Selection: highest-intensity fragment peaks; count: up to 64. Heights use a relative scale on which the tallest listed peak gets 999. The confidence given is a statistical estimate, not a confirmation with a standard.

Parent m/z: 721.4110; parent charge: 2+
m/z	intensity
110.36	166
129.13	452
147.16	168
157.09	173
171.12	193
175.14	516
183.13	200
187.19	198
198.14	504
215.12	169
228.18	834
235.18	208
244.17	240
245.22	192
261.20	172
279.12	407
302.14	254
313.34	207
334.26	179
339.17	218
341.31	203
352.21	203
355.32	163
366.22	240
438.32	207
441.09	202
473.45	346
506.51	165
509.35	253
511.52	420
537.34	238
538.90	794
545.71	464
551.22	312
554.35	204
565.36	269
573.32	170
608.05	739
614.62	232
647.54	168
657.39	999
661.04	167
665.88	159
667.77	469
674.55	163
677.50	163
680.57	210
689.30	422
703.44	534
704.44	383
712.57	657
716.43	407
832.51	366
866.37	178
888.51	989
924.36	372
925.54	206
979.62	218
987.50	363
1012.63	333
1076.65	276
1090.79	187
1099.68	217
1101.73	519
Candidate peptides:
* AGVLNVGDKDLK[Carbamidomethyl]R (prob. 0.65)
* AGVLNVGDK[Carbamidomethyl]DLKR (prob. 0.10)
Localization is not certain.
Observed mass: 1440.807 Da
Fragment annotation (top candidate): 129.13 is b2 | 157.09 is y1-H2O | 175.14 is y1 | 228.18 is b3 | 313.34 is a4 | 341.31 is b4 | 438.32 is b5-NH3 | 473.45 is y3 | 537.34 is b6-NH3 | 551.22 is y9 2+ | 554.35 is b6 | 608.05 is y10 2+ | 657.39 is y11 2+ | 712.57 is precursor-H2O 2+ | 716.43 is y5 | 888.51 is y7 | 987.50 is y8 | 1101.73 is y9

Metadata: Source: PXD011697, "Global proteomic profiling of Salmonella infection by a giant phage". Origin (species): Salmonella phage SPN3US. Sample details: material: cells; medium: M9CA medium with glucose. Digestion protease: trypsin. Spectra were acquired on Orbitrap Fusion Lumos. Fragments were measured at unit resolution, so match them within 0.5 m/z.